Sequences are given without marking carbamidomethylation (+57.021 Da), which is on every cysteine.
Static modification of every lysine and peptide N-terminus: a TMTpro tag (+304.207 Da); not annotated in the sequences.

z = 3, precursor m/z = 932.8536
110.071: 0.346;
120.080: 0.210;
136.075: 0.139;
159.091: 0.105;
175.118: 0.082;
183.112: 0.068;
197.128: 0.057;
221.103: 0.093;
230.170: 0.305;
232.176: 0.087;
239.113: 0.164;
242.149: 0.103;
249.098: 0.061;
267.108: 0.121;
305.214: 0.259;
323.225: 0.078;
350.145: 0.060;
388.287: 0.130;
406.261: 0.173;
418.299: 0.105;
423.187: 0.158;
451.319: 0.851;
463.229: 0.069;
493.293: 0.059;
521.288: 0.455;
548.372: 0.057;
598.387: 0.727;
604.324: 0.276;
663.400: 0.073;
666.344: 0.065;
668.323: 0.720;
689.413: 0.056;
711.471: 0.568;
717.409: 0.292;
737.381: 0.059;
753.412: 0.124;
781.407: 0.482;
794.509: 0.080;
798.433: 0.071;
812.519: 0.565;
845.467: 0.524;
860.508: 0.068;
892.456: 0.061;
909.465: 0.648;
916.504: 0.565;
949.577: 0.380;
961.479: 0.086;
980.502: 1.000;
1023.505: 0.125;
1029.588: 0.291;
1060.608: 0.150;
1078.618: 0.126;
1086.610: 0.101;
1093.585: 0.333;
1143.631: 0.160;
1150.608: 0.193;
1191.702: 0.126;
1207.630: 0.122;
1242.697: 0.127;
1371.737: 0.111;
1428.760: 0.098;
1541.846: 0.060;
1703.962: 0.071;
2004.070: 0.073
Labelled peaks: [(451.319, "y1 +K"), (598.387, "y2 +F"), (711.471, "y3 +L"), (812.519, "y4 +T"), (949.577, "y5 +H"), (1078.618, "y6 +E"), (1191.702, "y7 +L"), (1703.962, "y13"), (406.261, "b1 +T"), (521.288, "b2 +D"), (668.323, "b3 +M[+15.9949]"), (781.407, "b4 +I"), (909.465, "b5 +Q"), (980.502, "b6 +A"), (1093.585, "b7 +L"), (1150.608, "b8 +G"), (1207.630, "b9 +G"), (794.509, "y4-H2O"), (1060.608, "y6-H2O"), (604.324, "b3-CH4SO"), (717.409, "b4-CH4SO"), (845.467, "b5-CH4SO"), (916.504, "b6-CH4SO"), (1029.588, "b7-CH4SO"), (1086.610, "b8-CH4SO"), (1143.631, "b9-CH4SO"), (1242.697, "b10-CH4SO"), (1371.737, "b11-CH4SO"), (1428.760, "b12-CH4SO"), (1541.846, "b13-CH4SO"), (493.293, "a2"), (753.412, "a4"), (221.103, "internal HT-H2O"), (239.113, "internal HT"), (242.149, "internal IQ"), (249.098, "internal EH-H2O"), (267.108, "internal EH"), (110.071, "imm. H"), (120.080, "imm. F"), (305.214, "cleaved tag")]
Candidates, best first:
#1 TDM[+15.9949]IQALGGVEGILEHTLFK: secure
PTMs: oxidation on M3
Chemical formula: C113[13C]14H208N26[15N]4O37S
Theoretical neutral mass: 2795.5388 Da
Precursor error: +0.0 ppm
Share of listed intensity explained: 84%
From protein: Pre-mRNA-processing-splicing factor 8 (Prpf8, Q99PV0)
Residues: 1472-1491
Taxon: Mus musculus
Observed mass: 2795.539 Da
Order not shown by the fragments: V10-I13

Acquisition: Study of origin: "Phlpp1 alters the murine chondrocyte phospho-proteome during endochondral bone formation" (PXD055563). This one is from Mus musculus. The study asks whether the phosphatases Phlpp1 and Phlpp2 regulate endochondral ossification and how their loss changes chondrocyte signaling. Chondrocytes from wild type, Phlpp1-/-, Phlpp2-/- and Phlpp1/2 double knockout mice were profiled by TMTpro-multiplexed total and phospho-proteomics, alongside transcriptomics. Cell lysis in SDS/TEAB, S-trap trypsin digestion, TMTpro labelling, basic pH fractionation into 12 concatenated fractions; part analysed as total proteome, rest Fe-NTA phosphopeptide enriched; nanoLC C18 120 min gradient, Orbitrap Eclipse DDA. Experimental condition: material: chondrocytes; extract: total protein (unenriched); fraction: 10. Protein cleavage by trypsin.